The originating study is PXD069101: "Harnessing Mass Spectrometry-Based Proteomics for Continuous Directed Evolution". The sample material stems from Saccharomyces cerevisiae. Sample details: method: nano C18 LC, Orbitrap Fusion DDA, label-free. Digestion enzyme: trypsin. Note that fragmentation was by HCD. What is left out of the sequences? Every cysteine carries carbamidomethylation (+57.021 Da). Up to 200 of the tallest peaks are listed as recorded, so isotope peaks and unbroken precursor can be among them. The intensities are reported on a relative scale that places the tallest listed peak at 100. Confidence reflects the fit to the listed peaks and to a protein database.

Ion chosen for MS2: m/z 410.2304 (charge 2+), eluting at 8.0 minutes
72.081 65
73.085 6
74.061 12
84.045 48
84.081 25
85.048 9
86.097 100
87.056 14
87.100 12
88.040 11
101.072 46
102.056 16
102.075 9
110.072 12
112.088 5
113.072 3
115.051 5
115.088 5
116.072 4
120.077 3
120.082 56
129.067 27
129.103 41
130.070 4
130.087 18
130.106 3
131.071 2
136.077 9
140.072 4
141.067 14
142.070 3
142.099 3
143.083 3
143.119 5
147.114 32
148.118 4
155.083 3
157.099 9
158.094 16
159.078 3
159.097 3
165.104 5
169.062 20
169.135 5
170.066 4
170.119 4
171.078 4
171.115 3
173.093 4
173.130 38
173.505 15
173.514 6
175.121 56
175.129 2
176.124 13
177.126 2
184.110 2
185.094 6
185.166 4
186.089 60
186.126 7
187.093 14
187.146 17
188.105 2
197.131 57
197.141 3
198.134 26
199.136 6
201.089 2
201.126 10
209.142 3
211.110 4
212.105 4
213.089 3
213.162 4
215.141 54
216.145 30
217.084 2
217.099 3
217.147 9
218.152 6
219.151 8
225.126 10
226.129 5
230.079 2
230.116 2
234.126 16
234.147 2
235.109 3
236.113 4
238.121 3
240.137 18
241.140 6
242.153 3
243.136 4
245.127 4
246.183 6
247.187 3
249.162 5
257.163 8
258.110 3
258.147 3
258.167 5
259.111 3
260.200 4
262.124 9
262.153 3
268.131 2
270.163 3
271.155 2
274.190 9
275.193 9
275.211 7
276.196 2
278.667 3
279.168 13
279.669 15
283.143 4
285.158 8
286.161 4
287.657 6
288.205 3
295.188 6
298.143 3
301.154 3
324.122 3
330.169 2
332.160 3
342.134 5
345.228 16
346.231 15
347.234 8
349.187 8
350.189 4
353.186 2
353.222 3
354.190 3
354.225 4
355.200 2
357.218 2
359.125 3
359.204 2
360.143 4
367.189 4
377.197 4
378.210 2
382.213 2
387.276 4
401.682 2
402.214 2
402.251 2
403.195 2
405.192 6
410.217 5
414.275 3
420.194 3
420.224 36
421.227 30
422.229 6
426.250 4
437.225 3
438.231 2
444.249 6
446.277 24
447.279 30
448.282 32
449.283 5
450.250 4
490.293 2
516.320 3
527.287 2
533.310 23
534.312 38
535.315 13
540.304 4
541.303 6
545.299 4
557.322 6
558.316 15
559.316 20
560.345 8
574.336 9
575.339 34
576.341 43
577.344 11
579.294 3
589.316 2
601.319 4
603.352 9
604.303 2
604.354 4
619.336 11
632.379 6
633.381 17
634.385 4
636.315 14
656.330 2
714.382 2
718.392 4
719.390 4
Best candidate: TVEETIK
Estimated probability: 90%
Competing matches: none close
Elemental formula: C35H62N8O14 | Mass error: +9.4 ppm | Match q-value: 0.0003 | Species: Saccharomyces cerevisiae | Neutral mass: 818.446 Da
Marked peaks: L/I immonium 86.097, V immonium 72.081, E-H2O immonium 84.045, y1-H2O 129.103, a2 173.130, y1 147.114, K-NH3 immonium 84.081, y1-NH3 130.087, E immonium 102.056, a1 74.061, L/I immonium isotope 87.100, y5 619.336, b2 201.126, E-H2O immonium isotope 85.048, V immonium isotope 73.085, y2 260.200, y1 isotope 148.118, y5-H2O 601.319, y1-H2O isotope 130.106, y4 490.293, b3 330.169